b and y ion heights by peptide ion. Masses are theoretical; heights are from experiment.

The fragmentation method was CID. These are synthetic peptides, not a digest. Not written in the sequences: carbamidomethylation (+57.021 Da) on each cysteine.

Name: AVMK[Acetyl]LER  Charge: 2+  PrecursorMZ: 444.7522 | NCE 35
	pic 359.699 / 100 y5(2+)
	pic 718.392 / 68 y5
	pic 587.351 / 24 y4
	pic 417.246 / 23 y3
	pic 304.162 / 17 y2
	pic 171.113 / 13 b2
	pic 585.343 / 13 b5
	pic 472.259 / 11 b4
	pic 175.119 / 8 y1
	pic 302.153 / 8 b3
	pic 409.234 / 8 y6(2+)
	pic 714.385 / 8 b6
	pic 357.696 / 2 b6(2+)

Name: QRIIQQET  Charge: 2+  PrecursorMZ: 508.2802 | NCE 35
	pic 448.751 / 100 b7(2+)
	pic 639.394 / 18 b5
	pic 377.167 / 14 y3
	pic 767.452 / 14 b6
	pic 285.167 / 7 b2
	pic 384.230 / 7 b6(2+)
	pic 398.251 / 7 b3
	pic 731.393 / 7 y6

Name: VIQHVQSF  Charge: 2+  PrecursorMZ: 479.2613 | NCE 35
	pic 705.404 / 100 b6
	pic 253.118 / 71 y2
	pic 745.363 / 41 y6
	pic 792.436 / 40 b7
	pic 396.722 / 38 b7(2+)
	pic 166.086 / 33 y1
	pic 213.160 / 16 b2
	pic 577.346 / 15 b5
	pic 381.177 / 8 y3
	pic 617.304 / 7 y5
	pic 341.218 / 5 b3
	pic 353.206 / 4 b6(2+)
	pic 373.185 / 4 y6(2+)
	pic 429.727 / 4 y7(2+)
	pic 858.447 / 2 y7
	pic 309.156 / 1 y5(2+)

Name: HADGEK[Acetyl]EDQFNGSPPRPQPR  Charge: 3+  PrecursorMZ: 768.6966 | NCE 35
	pic 1048.493 / 100 y18(2+)
	pic 991.543 / 70 y9
	pic 690.860 / 51 y12(2+)
	pic 1084.012 / 49 y19(2+)
	pic 924.369 / 18 b8
	pic 750.437 / 17 y6
	pic 897.948 / 17 y15(2+)
	pic 748.374 / 13 y13(2+)
	pic 680.300 / 10 b6
	pic 812.895 / 9 y14(2+)
	pic 424.248 / 7 y7(2+)
	pic 324.130 / 5 b3
	pic 497.283 / 5 y4
	pic 510.194 / 5 b5
	pic 729.300 / 5 b13(2+)
	pic 809.342 / 5 b7
	pic 962.469 / 5 y16(2+)
	pic 1016.959 / 5 b18(2+)
	pic 496.275 / 4 y9(2+)
	pic 600.252 / 4 b10(2+)
	pic 685.784 / 4 b12(2+)
	pic 400.230 / 3 y3
	pic 553.297 / 3 y10(2+)
	pic 626.831 / 3 y11(2+)
	pic 653.384 / 3 y5
	pic 826.353 / 3 b15(2+)
	pic 375.722 / 2 y6(2+)
	pic 381.152 / 2 b4
	pic 405.175 / 2 b7(2+)
	pic 467.764 / 2 y8(2+)
	pic 526.718 / 2 b9(2+)
	pic 847.490 / 2 y7
	pic 904.403 / 2 b16(2+)
	pic 1052.428 / 2 b9
	pic 1065.485 / 2 b19(2+)
	pic 272.172 / 1 y2
	pic 462.688 / 1 b8(2+)
	pic 952.930 / 1 b17(2+)
	pic 1380.713 / 1 y12
	pic 1457.593 / 1 b13

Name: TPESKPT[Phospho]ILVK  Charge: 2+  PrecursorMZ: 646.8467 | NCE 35
	pic 543.277 / 100 b5
	pic 596.323 / 76 y10(2+)
	pic 472.349 / 52 y4
	pic 750.416 / 51 y6
	pic 547.797 / 42 y9(2+)
	pic 1146.581 / 39 b10
	pic 965.543 / 36 y8
	pic 415.182 / 31 b4
	pic 573.794 / 30 b10(2+)
	pic 359.265 / 23 y3
	pic 483.275 / 23 y8(2+)
	pic 653.363 / 22 y5
	pic 246.181 / 18 y2
	pic 328.150 / 18 b3
	pic 1047.512 / 16 b9
	pic 1094.586 / 16 y9
	pic 878.511 / 13 y7
	pic 327.185 / 11 y5(2+)
	pic 199.108 / 10 b2
	pic 934.428 / 10 b8
	pic 524.260 / 7 b9(2+)
	pic 821.344 / 6 b7
	pic 375.712 / 5 y6(2+)
	pic 411.176 / 4 b7(2+)
	pic 272.142 / 3 b5(2+)
	pic 640.330 / 3 b6

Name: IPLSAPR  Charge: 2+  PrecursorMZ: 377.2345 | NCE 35
	pic 320.692 / 100 y6(2+)
	pic 543.325 / 20 y5
	pic 430.241 / 12 y4
	pic 211.144 / 9 b2
	pic 640.378 / 9 y6
	pic 272.172 / 4 y2
	pic 324.228 / 3 b3
	pic 343.209 / 2 y3

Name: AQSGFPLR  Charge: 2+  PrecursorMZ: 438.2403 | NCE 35
	pic 676.378 / 100 y6
	pic 200.103 / 38 b2
	pic 385.256 / 22 y3
	pic 589.346 / 20 y5
	pic 287.135 / 9 b3
	pic 491.225 / 9 b5
	pic 402.722 / 6 y7(2+)
	pic 532.324 / 6 y4
	pic 344.156 / 2 b4
	pic 175.119 / 1 y1
	pic 288.203 / 1 y2
	pic 338.692 / 1 y6(2+)
	pic 701.362 / 1 b7

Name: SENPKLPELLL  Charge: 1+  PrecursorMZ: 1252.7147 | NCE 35
	pic 669.357 / 100 b6
	pic 1121.620 / 49 b10
	pic 922.597 / 32 y8
	pic 1008.536 / 29 b9
	pic 556.273 / 14 b5
	pic 1036.640 / 12 y9
	pic 895.452 / 10 b8
	pic 584.365 / 7 y5
	pic 697.449 / 7 y6
	pic 825.544 / 3 y7
	pic 428.178 / 1 b4

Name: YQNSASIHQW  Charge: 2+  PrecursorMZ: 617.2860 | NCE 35
	pic 942.443 / 100 y8
	pic 292.129 / 47 b2
	pic 470.215 / 42 y3
	pic 670.331 / 42 y5
	pic 515.241 / 23 b9(2+)
	pic 828.400 / 23 y7
	pic 741.368 / 21 y6
	pic 564.241 / 12 b5
	pic 901.416 / 10 b8
	pic 333.156 / 9 y2
	pic 406.172 / 9 b3
	pic 535.754 / 9 y9(2+)
	pic 583.299 / 9 y4
	pic 1029.475 / 9 b9
	pic 493.204 / 8 b4
	pic 205.097 / 6 y1
	pic 764.357 / 5 b7
	pic 651.273 / 2 b6